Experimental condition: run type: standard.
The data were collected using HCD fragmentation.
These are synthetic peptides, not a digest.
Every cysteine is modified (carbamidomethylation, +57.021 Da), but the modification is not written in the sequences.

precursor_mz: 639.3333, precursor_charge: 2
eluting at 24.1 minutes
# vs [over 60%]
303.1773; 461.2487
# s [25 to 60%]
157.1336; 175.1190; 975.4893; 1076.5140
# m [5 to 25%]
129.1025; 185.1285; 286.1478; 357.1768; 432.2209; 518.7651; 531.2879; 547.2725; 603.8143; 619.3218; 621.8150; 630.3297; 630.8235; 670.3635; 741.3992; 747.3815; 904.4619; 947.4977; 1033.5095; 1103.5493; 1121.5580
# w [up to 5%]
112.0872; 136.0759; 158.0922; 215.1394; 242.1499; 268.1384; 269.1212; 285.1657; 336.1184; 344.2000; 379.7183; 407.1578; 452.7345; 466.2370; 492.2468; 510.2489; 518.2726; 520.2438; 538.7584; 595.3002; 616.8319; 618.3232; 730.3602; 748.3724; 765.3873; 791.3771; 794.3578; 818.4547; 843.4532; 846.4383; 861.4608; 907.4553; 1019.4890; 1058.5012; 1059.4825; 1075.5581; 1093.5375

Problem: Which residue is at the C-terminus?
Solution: R = arginine.

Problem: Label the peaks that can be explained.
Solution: {"y1 +R": 175.1190, "y2 +Q": 303.1773, "y3 +E": 432.2209, "y4 +V": 531.2879, "y5^2 +R": 344.2000, "y6^2 +A": 379.7183, "y7^2 +Y": 461.2487, "y8^2 +D": 518.7651, "y9 +G": 1093.5375, "y9^2": 547.2725, "y10^2 +L": 603.8143, "b2 +AL": 185.1285, "b3 +G": 242.1499, "b4 +D": 357.1768, "b5 +Y": 520.2438, "b7 +AR": 747.3815, "b9 +VE": 975.4893, "b10 +Q": 1103.5493, "y1-17": 158.0922, "y2-18": 285.1657, "y2-17": 286.1478, "y5-17": 670.3635, "y6-17": 741.3992, "y7-17": 904.4619, "y7-17^2": 452.7345, "y8-17": 1019.4890, "y8-17^2": 510.2489, "y9-17": 1076.5140, "y9-17^2": 538.7584, "y10-17^2": 595.3002, "a2": 157.1336, "a5": 492.2468, "a9": 947.4977, "a10": 1075.5581, "prec-18^2": 630.3297, "prec-17^2": 630.8235, "internal GDY": 336.1184, "internal GDYA": 407.1578, "immonium R-17": 112.0872, "immonium Y": 136.0759}

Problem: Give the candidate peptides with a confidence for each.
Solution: ALGDYARVEQR
P(correct): 0.99
Lower-ranked matches: n/a

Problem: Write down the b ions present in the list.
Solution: b2, b3, b4, b5, b7, b9 and b10.